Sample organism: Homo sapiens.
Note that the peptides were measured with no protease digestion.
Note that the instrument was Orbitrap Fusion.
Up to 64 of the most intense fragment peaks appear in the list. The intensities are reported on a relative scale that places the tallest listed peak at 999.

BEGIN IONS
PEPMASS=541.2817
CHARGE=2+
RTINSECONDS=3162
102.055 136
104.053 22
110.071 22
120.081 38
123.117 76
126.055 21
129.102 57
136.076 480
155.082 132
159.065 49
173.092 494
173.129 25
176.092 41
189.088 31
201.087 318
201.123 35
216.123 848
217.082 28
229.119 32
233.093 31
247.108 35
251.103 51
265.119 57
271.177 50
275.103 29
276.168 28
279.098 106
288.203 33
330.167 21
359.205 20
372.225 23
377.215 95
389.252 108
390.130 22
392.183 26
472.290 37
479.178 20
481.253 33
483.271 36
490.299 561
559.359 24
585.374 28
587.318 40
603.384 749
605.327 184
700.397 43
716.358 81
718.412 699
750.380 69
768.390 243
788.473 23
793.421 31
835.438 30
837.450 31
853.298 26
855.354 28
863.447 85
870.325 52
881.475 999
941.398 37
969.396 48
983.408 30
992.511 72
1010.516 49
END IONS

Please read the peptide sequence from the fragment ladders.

The precursor m/z of 541.2817 at charge 2+ translates to a neutral mass of 1080.549 Da.

We read the y series from the C-terminus, starting from water plus a proton (19.018):
y2 288.203: +269.185 = possibly L/I + R
y3 389.252: +101.049 = T
y4 490.299: +101.047 = T
y5 603.384: +113.085 = L/I
y6 718.412: +115.028 = D
y7 881.475: +163.063 = Y
y8 1010.516: +129.041 = E
Remaining mass between the last y ion and MH+: 71.04 = A

The b-ion series, read from the N-terminus, with a start of 1.007 (one proton):
b2 201.087: +200.080 = possibly A + E, or C + P
b4 479.178: +278.091 = possibly D + Y, or F + M, or M + M(+15.99)

Result: AEYDLTT<gap 269.185>, incomplete where a mass is shown. Leu and Ile weigh the same, so both are written L.

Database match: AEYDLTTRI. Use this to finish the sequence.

269.185: RI, 269.185 by calculation
Whole peptide: calculated 1080.545 Da, measured 1080.549.

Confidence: high
Explained peaks:
- imm(E), 102.055
- imm(Y), 136.076
- a(2), 173.092
- b(2), 201.087
- DL-CO internal, 201.123
- DL internal, 229.119
- YD-CO internal, 251.103
- y(2)-NH3, 271.177
- YD internal, 279.098
- y(2), 288.203
- DLT internal, 330.167
- TTR internal, 359.205
- y(3)-NH3, 372.225
- y(3), 389.252
- YDL internal, 392.183
- y(4)-H2O, 472.290
- b(4), 479.178
- y(4), 490.299
- y(5)-H2O, 585.374
- y(5), 603.384
- y(6)-H2O, 700.397
- y(6), 718.412
- y(7), 881.475
- y(8)-H2O, 992.511
- y(8), 1010.516